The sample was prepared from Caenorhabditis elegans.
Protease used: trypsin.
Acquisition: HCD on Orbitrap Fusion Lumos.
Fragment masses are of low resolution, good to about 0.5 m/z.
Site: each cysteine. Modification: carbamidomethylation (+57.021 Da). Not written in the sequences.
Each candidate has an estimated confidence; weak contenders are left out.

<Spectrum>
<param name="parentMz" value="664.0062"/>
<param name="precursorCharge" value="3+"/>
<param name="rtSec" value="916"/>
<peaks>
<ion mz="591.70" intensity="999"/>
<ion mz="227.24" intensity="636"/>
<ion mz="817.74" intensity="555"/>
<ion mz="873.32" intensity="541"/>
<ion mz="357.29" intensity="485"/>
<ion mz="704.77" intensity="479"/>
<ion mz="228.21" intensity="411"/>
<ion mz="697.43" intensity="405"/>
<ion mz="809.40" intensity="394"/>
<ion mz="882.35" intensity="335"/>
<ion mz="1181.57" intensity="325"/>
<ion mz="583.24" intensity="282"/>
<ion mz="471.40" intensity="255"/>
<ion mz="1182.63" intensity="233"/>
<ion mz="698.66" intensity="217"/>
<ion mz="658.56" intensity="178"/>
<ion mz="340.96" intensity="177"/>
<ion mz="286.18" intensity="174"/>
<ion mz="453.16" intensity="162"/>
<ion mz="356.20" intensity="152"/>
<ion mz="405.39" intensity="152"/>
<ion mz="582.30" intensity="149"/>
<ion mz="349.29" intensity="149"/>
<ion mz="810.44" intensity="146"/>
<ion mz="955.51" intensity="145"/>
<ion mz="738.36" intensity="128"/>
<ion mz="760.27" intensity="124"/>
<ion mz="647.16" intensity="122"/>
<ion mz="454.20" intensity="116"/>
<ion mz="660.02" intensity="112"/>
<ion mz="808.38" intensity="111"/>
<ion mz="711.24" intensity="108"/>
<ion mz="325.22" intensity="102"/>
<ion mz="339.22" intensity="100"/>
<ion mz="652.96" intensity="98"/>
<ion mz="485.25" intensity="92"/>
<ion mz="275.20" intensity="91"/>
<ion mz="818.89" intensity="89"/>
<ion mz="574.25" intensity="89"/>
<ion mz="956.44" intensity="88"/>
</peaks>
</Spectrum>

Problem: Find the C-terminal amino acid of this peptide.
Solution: K, lysine.

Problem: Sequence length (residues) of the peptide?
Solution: Its length is 17 residues.

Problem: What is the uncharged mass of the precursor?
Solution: The neutral mass is 1988.997 Da, from (m/z − 1.00728) × 3.

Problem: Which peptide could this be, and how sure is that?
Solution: VKEPEPEPEEEPEPVKK, probability 0.99

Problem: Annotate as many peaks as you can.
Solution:
mz,ion
275.20,y2
339.22,b3-H2O
340.96,b6^2
349.29,y6^2
356.20,y3-H2O or y9-H2O^3
357.29,b3
405.39,b7^2
471.40,y4
574.25,b10-NH3^2 or b10-H2O^2
583.24,b5 or b10^2
591.70,y10^2
697.43,y6
704.77,y12^2
808.38,y14-H2O^2 or y7-H2O
809.40,b7
810.44,b7+i
817.74,y14^2
882.35,y15^2
955.51,y8
956.44,y8+i
1181.57,y10
1182.63,y10+i

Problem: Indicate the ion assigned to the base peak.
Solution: The annotation at m/z 591.70 is y10^2, which stands for the last 10 residues (PEEEPEPVKK), charge 2+.